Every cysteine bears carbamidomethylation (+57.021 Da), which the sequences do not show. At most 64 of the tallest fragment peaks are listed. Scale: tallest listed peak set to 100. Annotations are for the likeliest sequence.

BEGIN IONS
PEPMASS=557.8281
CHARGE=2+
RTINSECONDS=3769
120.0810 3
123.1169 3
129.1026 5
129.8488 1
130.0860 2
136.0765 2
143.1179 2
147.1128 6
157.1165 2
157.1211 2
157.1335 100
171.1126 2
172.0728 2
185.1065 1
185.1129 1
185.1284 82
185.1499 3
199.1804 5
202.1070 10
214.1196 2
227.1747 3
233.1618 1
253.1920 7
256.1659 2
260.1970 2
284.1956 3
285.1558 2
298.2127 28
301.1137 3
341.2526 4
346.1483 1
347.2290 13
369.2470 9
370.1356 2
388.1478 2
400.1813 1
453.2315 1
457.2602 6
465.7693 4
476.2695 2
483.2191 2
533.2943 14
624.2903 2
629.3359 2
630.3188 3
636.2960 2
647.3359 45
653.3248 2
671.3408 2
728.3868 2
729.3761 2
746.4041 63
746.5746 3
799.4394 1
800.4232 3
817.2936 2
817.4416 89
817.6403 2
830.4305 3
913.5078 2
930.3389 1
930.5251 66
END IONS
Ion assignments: [(147.11, "y1 +K"), (260.20, "y2 +I"), (347.23, "y3 +S"), (476.27, "y4 +E"), (533.29, "y5 +G"), (647.34, "y6 +N"), (746.40, "y7 +V"), (817.44, "y8 +A"), (930.53, "y9 +L"), (465.77, "y9++"), (185.13, "b2 +AL"), (298.21, "b3 +L"), (369.25, "b4 +A"), (129.10, "y1-H2O"), (130.09, "y1-NH3"), (728.39, "y7-H2O"), (729.38, "y7-NH3"), (913.51, "y9-NH3"), (157.13, "a2"), (341.25, "a4"), (143.12, "internal-AV-CO"), (171.11, "internal-AV"), (172.07, "internal-NG"), (199.18, "internal-LL-CO"), (214.12, "internal-VN"), (227.17, "internal-LL"), (284.20, "internal-LAV"), (285.16, "internal-AVN"), (301.11, "internal-NGE"), (388.15, "internal-NGES"), (400.18, "internal-VNGE")]
Proposed peptide: ALLAVNGESIK, 99%
Modifications: none
Error: +2.0 ppm
Intensity explained: 88%
Backbone bonds with an ion: 9 of 10
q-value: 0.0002
Measured neutral mass: 1113.642 Da
Order not fixed by the main ion series: A1-L2

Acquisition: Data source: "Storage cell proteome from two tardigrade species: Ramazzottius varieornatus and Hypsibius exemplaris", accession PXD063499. Organisms in this study: Ramazzottius varieornatus and Hypsibius exemplaris. Experimental condition: material: storage cells; treatment: starved 48 h. The digestion used trypsin. Measured on Orbitrap Exploris 480 (HCD).